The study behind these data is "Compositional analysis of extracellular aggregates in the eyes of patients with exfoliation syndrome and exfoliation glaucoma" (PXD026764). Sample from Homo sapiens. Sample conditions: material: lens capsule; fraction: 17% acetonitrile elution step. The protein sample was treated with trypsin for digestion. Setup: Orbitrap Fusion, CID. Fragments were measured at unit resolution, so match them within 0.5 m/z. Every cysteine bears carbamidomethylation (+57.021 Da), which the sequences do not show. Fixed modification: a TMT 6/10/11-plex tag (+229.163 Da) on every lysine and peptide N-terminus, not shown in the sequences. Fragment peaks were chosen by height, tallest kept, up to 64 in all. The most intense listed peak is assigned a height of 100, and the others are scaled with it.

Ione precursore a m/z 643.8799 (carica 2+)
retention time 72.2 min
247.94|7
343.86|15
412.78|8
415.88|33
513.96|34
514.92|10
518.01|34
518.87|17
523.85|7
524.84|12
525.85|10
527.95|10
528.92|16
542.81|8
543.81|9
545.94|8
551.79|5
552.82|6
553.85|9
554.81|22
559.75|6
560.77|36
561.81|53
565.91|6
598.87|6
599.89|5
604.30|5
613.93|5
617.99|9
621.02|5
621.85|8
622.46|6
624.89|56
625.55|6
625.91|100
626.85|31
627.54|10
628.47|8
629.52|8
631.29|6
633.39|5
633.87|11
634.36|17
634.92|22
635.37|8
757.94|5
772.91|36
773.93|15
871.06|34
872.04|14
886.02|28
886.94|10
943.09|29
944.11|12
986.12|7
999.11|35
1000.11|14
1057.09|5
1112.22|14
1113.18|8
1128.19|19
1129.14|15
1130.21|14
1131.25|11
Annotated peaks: 513.96 y4, 757.94 y6 +DE, 871.06 y7 +L, 986.12 y8 +D, 415.88 b2 +AD, 528.92 b3 +L, 772.91 b5 +DE, 886.02 b6 +L, 999.11 b7 +L, 1112.22 b8 +I, 625.91 b4-18 or y5-17, 514.92 y4 13C, 773.93 b5 13C, 872.04 y7 13C, 886.94 b6 13C, 1000.11 b7 13C, 1113.18 b8 13C
Proposed peptide: ADLDELLIR
Match probability: 0.95
Mods: only the fixed ones | Error: +0.6 ppm | Organism: Homo sapiens | Measured neutral mass: 1285.745 Da | Order taken from the database: D4-E5